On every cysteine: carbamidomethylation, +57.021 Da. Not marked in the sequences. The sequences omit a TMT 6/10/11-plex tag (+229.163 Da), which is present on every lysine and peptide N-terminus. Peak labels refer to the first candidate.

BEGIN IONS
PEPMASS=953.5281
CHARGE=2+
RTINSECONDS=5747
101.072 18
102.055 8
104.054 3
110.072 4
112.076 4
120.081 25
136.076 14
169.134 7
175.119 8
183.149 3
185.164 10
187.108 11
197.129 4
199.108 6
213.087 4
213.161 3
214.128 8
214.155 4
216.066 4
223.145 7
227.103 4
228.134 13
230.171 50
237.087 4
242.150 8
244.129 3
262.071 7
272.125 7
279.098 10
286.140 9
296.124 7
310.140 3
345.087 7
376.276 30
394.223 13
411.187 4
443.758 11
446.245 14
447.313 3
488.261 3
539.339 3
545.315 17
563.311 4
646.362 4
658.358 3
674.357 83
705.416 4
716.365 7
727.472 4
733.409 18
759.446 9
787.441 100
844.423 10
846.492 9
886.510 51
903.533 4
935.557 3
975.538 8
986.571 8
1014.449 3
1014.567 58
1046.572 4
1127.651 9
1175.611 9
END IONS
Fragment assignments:
296.124,y(2)
446.245,b(2)
545.315,b(3)
674.357,b(4)
787.441,b(5)
886.510,b(6)
1014.567,b(7)
1127.651,b(8)
279.098,y(2)-NH3
646.362,a(4)
759.446,a(5)
986.571,a(7)
185.164,internal LV-CO
213.161,internal LV
214.155,internal QI-CO
228.134,internal VQ
242.150,internal QI
272.125,internal DGV
286.140,internal IDG
101.072,Imm-Q
102.055,Imm-E
136.076,Imm-Y
230.171,intact tag
Best hit: SEVELVQIVIDGVNY (fair, 80%); else SEVELVQLVIDGVNY (speculative, 20%)
Mass alone cannot separate the I and L versions.
Observed mass: 1905.042 Da

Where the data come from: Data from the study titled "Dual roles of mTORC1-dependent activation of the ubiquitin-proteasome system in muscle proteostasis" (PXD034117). The sample under study is from Mus musculus. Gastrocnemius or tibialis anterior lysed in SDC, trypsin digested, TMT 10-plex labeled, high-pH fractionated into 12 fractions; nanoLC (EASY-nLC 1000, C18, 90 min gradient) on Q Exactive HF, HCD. Conditions of this sample: material: skeletal muscle. The enzyme used for digestion was trypsin. The mass spectrometer was Q Exactive HF.